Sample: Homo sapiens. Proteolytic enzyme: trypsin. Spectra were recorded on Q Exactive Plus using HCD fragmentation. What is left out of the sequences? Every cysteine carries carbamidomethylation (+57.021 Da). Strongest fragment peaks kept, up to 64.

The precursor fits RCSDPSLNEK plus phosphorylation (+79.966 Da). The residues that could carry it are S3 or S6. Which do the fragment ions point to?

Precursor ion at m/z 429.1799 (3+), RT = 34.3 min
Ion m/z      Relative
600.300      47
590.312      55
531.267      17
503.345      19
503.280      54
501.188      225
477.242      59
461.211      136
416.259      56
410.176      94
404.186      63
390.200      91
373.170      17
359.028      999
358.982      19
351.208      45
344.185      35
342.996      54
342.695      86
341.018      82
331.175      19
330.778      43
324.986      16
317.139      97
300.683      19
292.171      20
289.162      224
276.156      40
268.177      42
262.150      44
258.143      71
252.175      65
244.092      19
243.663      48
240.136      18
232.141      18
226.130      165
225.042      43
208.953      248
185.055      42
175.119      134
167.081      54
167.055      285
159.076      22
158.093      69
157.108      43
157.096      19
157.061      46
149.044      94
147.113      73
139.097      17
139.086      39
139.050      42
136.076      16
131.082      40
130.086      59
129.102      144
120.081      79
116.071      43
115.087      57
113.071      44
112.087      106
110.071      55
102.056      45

The observation of y6(2+) at 344.185 and y5 at 590.312 is consistent with S3 and inconsistent with S6. The modification sits at S3, so the peptide is RCS(+79.97)DPSLNEK.

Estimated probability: 0.98
Annotated peaks:
ion	m/z
b4-H3PO4	501.19
y1-H2O	129.10
imm R-NH3	112.09
b2	317.14
y3	390.20
y1	147.11
y2-H2O	258.14
y1-NH3	130.09
y5	590.31
y4	503.28
imm E	102.06
y2	276.16
y6(2+)	344.19
b2(2+)	159.08
y3-NH3	373.17